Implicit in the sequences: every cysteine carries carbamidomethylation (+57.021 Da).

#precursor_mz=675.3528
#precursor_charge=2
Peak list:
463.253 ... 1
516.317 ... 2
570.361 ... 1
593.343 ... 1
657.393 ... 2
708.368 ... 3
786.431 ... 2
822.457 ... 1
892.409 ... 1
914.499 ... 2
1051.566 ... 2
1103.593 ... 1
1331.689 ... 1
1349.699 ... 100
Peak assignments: no assignments
Possible peptides: unidentified
Neutral mass: 1348.691 Da

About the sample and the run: The sample comes from Homo sapiens. Peptides were produced with trypsin as the protease. Analysis was carried out on timsTOF Pro. The software merged each recognised isotope cluster into one peak at charge 1.